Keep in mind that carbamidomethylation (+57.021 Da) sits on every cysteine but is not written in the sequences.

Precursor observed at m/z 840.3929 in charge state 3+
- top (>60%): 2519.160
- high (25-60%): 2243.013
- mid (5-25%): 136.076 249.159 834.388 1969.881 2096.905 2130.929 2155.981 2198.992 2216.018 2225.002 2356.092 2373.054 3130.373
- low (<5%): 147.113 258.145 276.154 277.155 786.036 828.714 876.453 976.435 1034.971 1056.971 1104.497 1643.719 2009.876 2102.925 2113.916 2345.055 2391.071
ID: YLSSVSSQETQGGPLAPMTGTIEK plus a calcium ion in place of two protons (+37.947 Da), site not determined
Conf.: uncertain
Precursor neutral mass: 2518.157 Da
Explained peaks: 2519.160: parent, 2243.013: y22, 2373.054: b23, 2225.002: y22-H2O, 249.159: a2, 1969.881: y19, 2155.981: y21, 2356.092: y23, 136.076: immonium Y, 2130.929: b21, 834.388: y16++, 2113.916: b21-NH3, 1643.719: b16, 277.155: b2, 876.453: y8, 2345.055: a23, 1034.971: y20++, 2102.925: a21, 258.145: y2-H2O, 147.113: y1, 276.154: y2, 786.036: y23+++, 976.435: y19-H2O++

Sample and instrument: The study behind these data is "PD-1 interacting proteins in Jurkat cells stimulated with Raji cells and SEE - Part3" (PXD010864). Organism: Homo sapiens. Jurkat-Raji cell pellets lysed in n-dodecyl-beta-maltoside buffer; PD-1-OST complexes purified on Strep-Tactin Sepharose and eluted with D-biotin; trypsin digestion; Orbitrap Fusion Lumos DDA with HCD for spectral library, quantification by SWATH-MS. The sample: strain: Jurkat T cells with Raji B cells; material: cell lysate; extract: Strep-Tactin affinity purification of PD-1 complexes. Protein cleavage by trypsin. Instrument = Orbitrap Fusion Lumos. These are deconvoluted peaks, so an ion of higher charge, the precursor included, can appear at its 1+ m/z.